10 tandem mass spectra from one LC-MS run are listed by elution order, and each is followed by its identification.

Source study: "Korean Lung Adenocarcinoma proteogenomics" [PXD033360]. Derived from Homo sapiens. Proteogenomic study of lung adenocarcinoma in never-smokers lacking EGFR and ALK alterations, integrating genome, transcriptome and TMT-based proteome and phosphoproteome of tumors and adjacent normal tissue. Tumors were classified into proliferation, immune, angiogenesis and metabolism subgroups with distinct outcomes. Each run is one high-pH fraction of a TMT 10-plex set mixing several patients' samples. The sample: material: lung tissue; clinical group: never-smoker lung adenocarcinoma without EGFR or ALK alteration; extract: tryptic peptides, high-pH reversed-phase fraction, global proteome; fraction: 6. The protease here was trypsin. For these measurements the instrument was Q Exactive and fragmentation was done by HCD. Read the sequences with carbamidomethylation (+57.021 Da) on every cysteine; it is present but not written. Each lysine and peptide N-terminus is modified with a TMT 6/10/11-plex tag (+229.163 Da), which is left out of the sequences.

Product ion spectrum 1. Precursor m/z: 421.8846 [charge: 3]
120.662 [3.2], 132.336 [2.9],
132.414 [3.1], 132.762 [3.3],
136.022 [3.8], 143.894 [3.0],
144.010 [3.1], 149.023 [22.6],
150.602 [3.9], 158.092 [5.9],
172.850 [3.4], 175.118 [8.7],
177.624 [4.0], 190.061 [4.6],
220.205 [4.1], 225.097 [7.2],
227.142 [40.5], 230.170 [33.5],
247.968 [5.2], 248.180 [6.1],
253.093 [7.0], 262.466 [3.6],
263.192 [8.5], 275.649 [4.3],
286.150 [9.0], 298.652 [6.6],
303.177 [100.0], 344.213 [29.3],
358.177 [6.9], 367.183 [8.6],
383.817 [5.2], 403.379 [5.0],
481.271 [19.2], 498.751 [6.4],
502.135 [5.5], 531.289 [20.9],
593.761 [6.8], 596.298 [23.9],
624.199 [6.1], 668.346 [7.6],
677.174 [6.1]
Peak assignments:
- 175.118: y1 +R
- 303.177: y2 +Q
- 531.289: y4 +LD
- 668.346: y5 +H
- 344.213: b1 +N
- 481.271: b2 +H
- 596.298: b3 +D
- 298.652: b3²⁺
- 367.183: b4²⁺ +H
- 158.092: y1-NH3
- 286.150: y2-NH3
- 358.177: b4-H2O²⁺
- 225.097: int. HD-CO
- 253.093: int. HD
- 230.170: whole tag
Matches:
  NHDHLDQR [99%]
Mass error: +0.1 ppm
Cleavages seen: 6 of 7
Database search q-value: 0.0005
Protein's organism: Homo sapiens

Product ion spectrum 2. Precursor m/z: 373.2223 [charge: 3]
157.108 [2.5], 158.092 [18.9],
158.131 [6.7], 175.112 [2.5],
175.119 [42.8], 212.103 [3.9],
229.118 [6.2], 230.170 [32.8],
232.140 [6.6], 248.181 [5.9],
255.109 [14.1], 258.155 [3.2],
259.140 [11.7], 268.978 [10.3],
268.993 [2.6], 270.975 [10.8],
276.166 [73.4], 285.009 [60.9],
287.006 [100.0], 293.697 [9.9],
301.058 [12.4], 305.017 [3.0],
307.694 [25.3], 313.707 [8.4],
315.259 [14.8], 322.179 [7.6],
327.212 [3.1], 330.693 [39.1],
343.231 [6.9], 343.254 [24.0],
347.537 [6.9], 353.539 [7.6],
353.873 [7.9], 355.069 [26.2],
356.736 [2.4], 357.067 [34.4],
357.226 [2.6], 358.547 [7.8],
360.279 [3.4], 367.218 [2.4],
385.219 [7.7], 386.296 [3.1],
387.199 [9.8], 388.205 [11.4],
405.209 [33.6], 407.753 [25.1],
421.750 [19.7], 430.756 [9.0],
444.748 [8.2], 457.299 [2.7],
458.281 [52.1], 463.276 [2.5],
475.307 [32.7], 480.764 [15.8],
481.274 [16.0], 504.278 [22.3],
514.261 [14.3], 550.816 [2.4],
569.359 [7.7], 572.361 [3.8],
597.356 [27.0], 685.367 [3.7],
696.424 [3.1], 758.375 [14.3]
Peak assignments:
- 175.119: y1 +R
- 276.166: y2 +T
- 405.209: y3 +E
- 504.278: y4 +V
- 330.693: y5²⁺ +R
- 388.205: y6²⁺ +D
- 343.254: b1 +I
- 458.281: b2 +D
- 307.694: b3²⁺ +R
- 357.226: b4²⁺ +V
- 421.750: b5²⁺ +E
- 157.108: y1-H2O
- 158.092: y1-NH3
- 258.155: y2-H2O
- 259.140: y2-NH3
- 387.199: y3-H2O
- 322.179: y5-NH3²⁺
- 758.375: y6-NH3
- 597.356: b3-NH3
- 696.424: b4-NH3
- 315.259: a1
- 367.218: precursor-H2O³⁺
- 229.118: int. VE
- 385.219: int. RVE
- 230.170: whole tag
Matches:
  IDRVETR [99%]
Mass error: -0.3 ppm
Cleavages seen: 6 of 6
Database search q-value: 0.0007
Protein's organism: Homo sapiens

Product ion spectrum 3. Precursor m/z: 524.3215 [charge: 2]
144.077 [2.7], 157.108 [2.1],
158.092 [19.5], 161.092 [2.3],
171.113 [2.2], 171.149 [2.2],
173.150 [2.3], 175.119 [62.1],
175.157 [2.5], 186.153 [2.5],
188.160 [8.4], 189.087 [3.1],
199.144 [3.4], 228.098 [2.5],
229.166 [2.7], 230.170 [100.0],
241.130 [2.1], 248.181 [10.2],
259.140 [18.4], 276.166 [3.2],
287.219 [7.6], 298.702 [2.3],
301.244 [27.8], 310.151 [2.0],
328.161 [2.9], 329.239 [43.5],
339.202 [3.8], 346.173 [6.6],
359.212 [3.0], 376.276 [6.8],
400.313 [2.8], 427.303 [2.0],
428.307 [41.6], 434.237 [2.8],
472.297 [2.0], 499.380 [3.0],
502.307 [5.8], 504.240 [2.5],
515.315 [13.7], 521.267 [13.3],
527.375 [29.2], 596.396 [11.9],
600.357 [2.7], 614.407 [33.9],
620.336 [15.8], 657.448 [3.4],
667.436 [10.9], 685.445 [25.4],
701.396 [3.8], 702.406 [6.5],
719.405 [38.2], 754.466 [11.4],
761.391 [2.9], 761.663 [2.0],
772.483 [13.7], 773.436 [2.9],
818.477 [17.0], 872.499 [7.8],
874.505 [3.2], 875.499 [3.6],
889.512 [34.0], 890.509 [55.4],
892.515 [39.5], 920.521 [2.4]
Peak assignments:
- 175.119: y1 +R
- 276.166: y2 +T
- 434.237: y4 +AS
- 521.267: y5 +S
- 620.336: y6 +V
- 719.405: y7 +V
- 329.239: b1 +V
- 428.307: b2 +V
- 527.375: b3 +V
- 614.407: b4 +S
- 685.445: b5 +A
- 772.483: b6 +S
- 157.108: y1-H2O
- 158.092: y1-NH3
- 259.140: y2-NH3
- 346.173: y3-NH3
- 504.240: y5-NH3
- 701.396: y7-H2O
- 596.396: b4-H2O
- 667.436: b5-H2O
- 754.466: b6-H2O
- 301.244: a1
- 400.313: a2
- 499.380: a3
- 657.448: a5
- 515.315: precursor-H2O²⁺
- 161.092: int. ST-CO
- 171.149: int. VV-CO
- 189.087: int. ST
- 199.144: int. VV
- 230.170: whole tag
Matches:
  VVVSASTR [99%]
Mass error: -0.2 ppm
Cleavages seen: 7 of 7
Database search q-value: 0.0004
Protein's organism: Homo sapiens

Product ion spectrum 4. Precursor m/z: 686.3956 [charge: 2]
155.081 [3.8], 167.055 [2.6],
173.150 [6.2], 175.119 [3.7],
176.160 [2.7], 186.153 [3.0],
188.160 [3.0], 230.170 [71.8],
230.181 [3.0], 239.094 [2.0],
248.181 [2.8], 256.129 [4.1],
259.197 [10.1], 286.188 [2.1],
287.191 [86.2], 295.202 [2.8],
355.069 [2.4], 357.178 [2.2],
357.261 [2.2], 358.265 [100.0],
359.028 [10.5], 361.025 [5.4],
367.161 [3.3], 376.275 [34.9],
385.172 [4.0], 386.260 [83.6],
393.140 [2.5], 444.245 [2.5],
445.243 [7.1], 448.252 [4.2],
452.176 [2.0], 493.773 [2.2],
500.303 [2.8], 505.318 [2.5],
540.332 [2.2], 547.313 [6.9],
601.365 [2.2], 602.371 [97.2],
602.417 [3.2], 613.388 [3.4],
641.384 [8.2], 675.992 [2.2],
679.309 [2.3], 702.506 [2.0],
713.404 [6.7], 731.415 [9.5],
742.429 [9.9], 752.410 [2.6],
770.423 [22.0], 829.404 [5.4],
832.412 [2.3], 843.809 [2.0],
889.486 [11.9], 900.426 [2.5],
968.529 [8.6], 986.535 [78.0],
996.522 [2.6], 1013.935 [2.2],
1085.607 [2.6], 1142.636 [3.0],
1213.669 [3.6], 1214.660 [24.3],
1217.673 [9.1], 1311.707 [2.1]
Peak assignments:
- 376.275: y1 +K
- 505.318: y2 +E
- 602.371: y3 +P
- 731.415: y4 +E
- 889.486: y6 +GT
- 445.243: y6²⁺
- 986.535: y7 +P
- 493.773: y7²⁺
- 1085.607: y8 +V
- 287.191: b1 +G
- 386.260: b2 +V
- 540.332: b4 +PG
- 641.384: b5 +T
- 770.423: b6 +E
- 996.522: b8 +PE
- 713.404: y4-H2O
- 968.529: y7-H2O
- 752.410: b6-H2O
- 259.197: a1
- 358.265: a2
- 613.388: a5
- 742.429: a6
- 155.081: int. PG
- 256.129: int. PGT
- 385.172: int. PGTE
- 230.170: whole tag
Matches:
  GVPGTEPEK [99%]
Mass error: -3.3 ppm
Cleavages seen: 8 of 8
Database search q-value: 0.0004
Protein's organism: Homo sapiens

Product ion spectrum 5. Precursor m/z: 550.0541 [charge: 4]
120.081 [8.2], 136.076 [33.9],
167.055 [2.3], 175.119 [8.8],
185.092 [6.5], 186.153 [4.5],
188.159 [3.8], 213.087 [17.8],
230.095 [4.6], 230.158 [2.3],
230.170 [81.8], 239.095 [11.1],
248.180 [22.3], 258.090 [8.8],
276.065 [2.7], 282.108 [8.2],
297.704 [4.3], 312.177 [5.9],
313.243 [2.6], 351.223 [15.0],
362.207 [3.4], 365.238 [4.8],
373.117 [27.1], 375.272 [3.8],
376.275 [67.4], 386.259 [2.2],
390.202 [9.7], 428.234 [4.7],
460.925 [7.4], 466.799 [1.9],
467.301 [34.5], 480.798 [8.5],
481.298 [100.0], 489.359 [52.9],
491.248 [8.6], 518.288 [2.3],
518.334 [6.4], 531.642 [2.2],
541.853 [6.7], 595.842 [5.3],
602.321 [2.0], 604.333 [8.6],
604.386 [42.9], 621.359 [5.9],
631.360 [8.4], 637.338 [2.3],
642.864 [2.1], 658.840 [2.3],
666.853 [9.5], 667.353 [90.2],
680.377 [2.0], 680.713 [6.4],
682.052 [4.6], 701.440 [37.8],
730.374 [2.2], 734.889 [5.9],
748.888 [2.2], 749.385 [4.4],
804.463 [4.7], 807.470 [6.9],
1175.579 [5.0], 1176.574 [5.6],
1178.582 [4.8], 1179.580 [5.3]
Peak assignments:
- 376.275: y1 +K
- 489.359: y2 +I
- 604.386: y3 +D
- 701.440: y4 +P
- 351.223: y4²⁺
- 390.202: b1 +C
- 491.248: b2 +T
- 604.333: b3 +L
- 481.298: b4²⁺ +K
- 667.353: b7²⁺ +PCD
- 748.888: b8²⁺ +Y
- 658.840: b7-NH3²⁺
- 362.207: a1
- 185.092: int. PD-CO
- 213.087: int. PD
- 230.095: int. PC-CO
- 258.090: int. PC
- 276.065: int. CD
- 373.117: int. PCD
- 730.374: int. KPCD
- 136.076: imm(Y)
- 230.170: whole tag
Matches:
  CTLKPCDYPDIK [99%]
Mass error: -0.8 ppm
Cleavages seen: 9 of 11
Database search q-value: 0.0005
Protein's organism: Homo sapiens

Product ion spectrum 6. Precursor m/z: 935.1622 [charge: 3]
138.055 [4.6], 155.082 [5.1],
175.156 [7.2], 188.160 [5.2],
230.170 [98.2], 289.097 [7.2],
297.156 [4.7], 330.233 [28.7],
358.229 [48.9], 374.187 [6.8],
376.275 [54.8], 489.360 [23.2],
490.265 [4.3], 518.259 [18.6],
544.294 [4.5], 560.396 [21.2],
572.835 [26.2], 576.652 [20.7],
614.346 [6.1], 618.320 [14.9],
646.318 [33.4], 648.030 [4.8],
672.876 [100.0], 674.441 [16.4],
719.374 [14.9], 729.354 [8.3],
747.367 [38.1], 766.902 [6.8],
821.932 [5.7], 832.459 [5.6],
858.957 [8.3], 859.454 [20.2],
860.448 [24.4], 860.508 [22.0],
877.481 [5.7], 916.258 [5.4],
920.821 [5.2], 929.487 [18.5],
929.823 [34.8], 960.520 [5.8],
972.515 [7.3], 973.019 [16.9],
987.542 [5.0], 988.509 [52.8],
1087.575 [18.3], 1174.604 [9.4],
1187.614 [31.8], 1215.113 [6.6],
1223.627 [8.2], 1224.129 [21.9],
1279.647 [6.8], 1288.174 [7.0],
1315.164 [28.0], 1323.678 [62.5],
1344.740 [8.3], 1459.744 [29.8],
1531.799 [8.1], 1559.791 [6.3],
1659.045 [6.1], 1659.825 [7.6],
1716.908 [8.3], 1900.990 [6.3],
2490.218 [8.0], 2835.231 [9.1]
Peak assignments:
- 376.275: y1 +K
- 489.360: y2 +L
- 560.396: y3 +A
- 674.441: y4 +N
- 860.508: y6 +GE
- 572.835: y8²⁺ +QR
- 672.876: y10²⁺ +AE
- 1716.908: y14
- 858.957: y14²⁺
- 972.515: y16²⁺ +QV
- 1223.627: y20²⁺
- 358.229: b1 +Q
- 518.259: b2 +C
- 646.318: b3 +Q
- 747.367: b4 +T
- 860.448: b5 +L
- 988.509: b6 +Q
- 1087.575: b7 +V
- 1174.604: b8 +S
- 1459.744: b11 +VAD
- 1659.825: b13 +AE
- 1215.113: y20-NH3²⁺
- 729.354: b4-H2O
- 330.233: a1
- 490.265: a2
- 618.320: a3
- 719.374: a4
- 832.459: a5
- 960.520: a6
- 929.487: precursor-NH3³⁺
- 289.097: int. CQ
- 230.170: whole tag
- 929.823: precursor-NH3³⁺ isotope
- 1224.129: y20²⁺ isotope
Matches:
  QCQTLQVSVADAEQRGENALK [99%]
Mass error: -1.9 ppm
Cleavages seen: 15 of 20
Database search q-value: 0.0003
Protein's organism: Homo sapiens

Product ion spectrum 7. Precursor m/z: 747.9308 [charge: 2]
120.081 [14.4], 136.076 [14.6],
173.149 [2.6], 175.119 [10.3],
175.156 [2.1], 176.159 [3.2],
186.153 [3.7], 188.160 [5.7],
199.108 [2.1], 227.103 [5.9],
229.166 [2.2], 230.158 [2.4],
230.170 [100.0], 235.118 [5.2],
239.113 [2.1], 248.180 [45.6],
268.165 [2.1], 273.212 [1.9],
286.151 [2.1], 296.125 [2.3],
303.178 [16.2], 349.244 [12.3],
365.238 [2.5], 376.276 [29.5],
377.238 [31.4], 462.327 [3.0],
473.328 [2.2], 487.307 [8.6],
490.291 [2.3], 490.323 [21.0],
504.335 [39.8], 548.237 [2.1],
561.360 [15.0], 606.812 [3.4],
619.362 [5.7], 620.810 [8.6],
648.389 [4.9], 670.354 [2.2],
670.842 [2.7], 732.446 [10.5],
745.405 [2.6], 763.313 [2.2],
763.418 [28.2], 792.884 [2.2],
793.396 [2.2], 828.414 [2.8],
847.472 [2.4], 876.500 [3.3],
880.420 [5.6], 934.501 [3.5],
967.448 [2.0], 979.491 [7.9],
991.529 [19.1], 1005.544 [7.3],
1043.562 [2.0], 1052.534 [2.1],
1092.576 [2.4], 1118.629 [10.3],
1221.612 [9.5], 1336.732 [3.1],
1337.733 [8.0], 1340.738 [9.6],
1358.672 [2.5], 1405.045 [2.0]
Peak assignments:
- 376.276: y1 +K
- 504.335: y2 +Q
- 619.362: y3 +D
- 732.446: y4 +L
- 847.472: y5 +D
- 934.501: y6 +S
- 1005.544: y7 +A
- 1118.629: y8 +L
- 377.238: b1 +F
- 490.323: b2 +L
- 561.360: b3 +A
- 648.389: b4 +S
- 763.418: b5 +D
- 876.500: b6 +L
- 991.529: b7 +D
- 487.307: y2-NH3
- 745.405: b5-H2O
- 349.244: a1
- 462.327: a2
- 120.081: imm(F)
- 230.170: whole tag
Matches:
  FLASDLDQK [99%]
Mass error: -1.7 ppm
Cleavages seen: 8 of 8
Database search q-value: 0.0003
Protein's organism: Homo sapiens

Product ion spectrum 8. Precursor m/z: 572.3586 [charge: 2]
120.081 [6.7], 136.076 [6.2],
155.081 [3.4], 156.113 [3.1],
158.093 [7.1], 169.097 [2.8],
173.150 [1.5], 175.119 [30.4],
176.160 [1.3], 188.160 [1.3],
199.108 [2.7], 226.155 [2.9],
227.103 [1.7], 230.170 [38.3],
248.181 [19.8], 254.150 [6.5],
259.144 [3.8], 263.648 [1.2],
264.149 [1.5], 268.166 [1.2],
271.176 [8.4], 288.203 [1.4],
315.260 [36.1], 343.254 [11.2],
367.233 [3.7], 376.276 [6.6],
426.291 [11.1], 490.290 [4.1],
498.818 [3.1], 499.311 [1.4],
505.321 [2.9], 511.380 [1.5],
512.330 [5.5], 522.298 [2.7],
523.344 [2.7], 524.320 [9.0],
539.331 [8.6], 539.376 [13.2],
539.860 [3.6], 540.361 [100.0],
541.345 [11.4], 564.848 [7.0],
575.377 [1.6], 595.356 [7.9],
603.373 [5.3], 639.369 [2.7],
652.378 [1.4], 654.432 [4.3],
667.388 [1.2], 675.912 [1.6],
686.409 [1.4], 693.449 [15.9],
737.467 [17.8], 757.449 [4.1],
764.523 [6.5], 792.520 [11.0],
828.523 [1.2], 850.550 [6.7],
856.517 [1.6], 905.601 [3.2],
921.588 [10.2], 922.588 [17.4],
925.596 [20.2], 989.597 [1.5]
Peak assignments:
- 175.119: y1 +R
- 288.203: y2 +L
- 541.345: y5 +PGV
- 271.176: y5²⁺
- 654.432: y6 +L
- 343.254: b1 +I
- 490.290: b2 +M(ox)
- 603.373: b3 +L
- 757.449: b5 +PG
- 856.517: b6 +V
- 158.093: y1-NH3
- 524.320: y5-NH3
- 737.467: y7-CH4SO
- 426.291: b2-CH4SO
- 539.376: b3-CH4SO
- 693.449: b5-CH4SO
- 792.520: b6-CH4SO
- 905.601: b7-CH4SO
- 315.260: a1
- 575.377: a3
- 828.523: a6
- 540.361: precursor-CH4SO²⁺
- 254.150: int. PGV
- 268.166: int. LPG
- 367.233: int. LPGV
- 230.170: whole tag
Matches:
  IM(ox)LPGVLR [99%]
Mass error: -1.9 ppm
Cleavages seen: 6 of 7
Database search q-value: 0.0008
Protein's organism: Homo sapiens

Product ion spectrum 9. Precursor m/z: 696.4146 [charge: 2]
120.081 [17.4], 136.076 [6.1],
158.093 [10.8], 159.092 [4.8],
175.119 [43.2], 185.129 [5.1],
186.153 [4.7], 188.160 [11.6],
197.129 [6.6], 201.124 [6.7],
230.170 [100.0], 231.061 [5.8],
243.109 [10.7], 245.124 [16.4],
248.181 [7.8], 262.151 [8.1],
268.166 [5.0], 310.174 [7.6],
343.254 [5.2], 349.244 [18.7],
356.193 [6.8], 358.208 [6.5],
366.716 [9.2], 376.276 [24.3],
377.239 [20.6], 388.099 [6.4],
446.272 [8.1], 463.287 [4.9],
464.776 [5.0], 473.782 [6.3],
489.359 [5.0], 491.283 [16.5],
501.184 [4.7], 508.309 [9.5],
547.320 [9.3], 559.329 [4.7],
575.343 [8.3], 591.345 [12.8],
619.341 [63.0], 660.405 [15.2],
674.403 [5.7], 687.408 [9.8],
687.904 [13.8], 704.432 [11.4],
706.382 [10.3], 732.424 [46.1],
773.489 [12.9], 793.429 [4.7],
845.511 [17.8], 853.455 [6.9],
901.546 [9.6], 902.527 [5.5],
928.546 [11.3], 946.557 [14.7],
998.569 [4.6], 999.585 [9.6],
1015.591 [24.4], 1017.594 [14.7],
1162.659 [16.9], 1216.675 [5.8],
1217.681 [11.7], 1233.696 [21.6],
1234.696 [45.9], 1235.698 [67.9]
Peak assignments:
- 175.119: y1 +R
- 262.151: y2 +S
- 446.272: y4 +AL
- 547.320: y5 +T
- 660.405: y6 +L
- 773.489: y7 +I
- 901.546: y8 +Q
- 1015.591: y9 +N
- 377.239: b1 +F
- 491.283: b2 +N
- 619.341: b3 +Q
- 732.424: b4 +I
- 845.511: b5 +L
- 946.557: b6 +T
- 1017.594: b7 +A
- 158.093: y1-NH3
- 245.124: y2-NH3
- 358.208: y3-NH3
- 998.569: y9-NH3
- 928.546: b6-H2O
- 999.585: b7-H2O
- 349.244: a1
- 463.287: a2
- 591.345: a3
- 704.432: a4
- 687.408: precursor-H2O²⁺
- 687.904: precursor-NH3²⁺
- 185.129: int. AL
- 201.124: int. LS
- 243.109: int. NQ
- 356.193: int. NQI
- 120.081: imm(F)
- 230.170: whole tag
Matches:
  FNQILTALSR [99%]
Mass error: +0.8 ppm
Cleavages seen: 9 of 9
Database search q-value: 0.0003
Protein's organism: Homo sapiens

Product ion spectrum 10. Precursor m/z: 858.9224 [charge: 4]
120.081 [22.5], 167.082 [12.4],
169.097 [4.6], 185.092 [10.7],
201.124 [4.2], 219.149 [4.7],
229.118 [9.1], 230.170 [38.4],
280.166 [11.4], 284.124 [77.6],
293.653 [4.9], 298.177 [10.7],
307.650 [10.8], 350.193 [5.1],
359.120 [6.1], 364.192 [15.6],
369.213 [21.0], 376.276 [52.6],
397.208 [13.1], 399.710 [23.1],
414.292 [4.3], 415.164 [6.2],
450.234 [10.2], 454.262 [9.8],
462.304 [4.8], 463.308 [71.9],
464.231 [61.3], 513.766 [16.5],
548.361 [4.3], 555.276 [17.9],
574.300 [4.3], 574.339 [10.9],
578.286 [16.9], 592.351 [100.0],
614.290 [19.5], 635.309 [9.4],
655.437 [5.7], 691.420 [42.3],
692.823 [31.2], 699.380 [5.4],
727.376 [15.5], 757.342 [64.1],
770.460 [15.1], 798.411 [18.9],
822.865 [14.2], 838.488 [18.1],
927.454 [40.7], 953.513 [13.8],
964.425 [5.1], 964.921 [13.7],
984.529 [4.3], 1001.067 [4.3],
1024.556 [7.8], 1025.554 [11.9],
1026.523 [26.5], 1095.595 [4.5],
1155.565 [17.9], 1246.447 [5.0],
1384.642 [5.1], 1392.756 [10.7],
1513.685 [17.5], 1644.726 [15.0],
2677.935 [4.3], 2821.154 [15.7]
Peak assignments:
- 376.276: y1 +K
- 463.308: y2 +S
- 592.351: y3 +E
- 691.420: y4 +V
- 838.488: y5 +F
- 953.513: y6 +D
- 1024.556: y7 +A
- 1095.595: y8 +A
- 1392.756: y11 +PSL
- 454.262: b2 +SH
- 614.290: b3 +C
- 307.650: b3²⁺
- 727.376: b4 +I
- 364.192: b4²⁺
- 798.411: b5 +A
- 399.710: b5²⁺
- 927.454: b6 +E
- 464.231: b6²⁺
- 1026.523: b7 +V
- 513.766: b7²⁺
- 1155.565: b8 +E
- 578.286: b8²⁺
- 635.309: b9²⁺ +N
- 1384.642: b10 +D
- 692.823: b10²⁺
- 1513.685: b11 +E
- 757.342: b11²⁺
- 1644.726: b12 +M
- 822.865: b12²⁺
- 964.425: b15²⁺ +PAD
- 574.339: y3-H2O
- 699.380: a4
- 167.082: int. PS-H2O
- 169.097: int. PA
- 185.092: int. PS
- 201.124: int. SL
- 229.118: int. EV
- 280.166: int. LPS-H2O
- 284.124: int. PAD
- 298.177: int. LPS
- 359.120: int. END
- 369.213: int. PSLA
- 397.208: int. PADL
- 415.164: int. MPAD
- 555.276: int. PSLAAD
- 120.081: imm(F)
- 230.170: whole tag
Matches:
  SHCIAEVENDEMPADLPSLAADFVESK [99%]
Mass error: -0.7 ppm
Cleavages seen: 21 of 26
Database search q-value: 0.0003
Protein's organism: Homo sapiens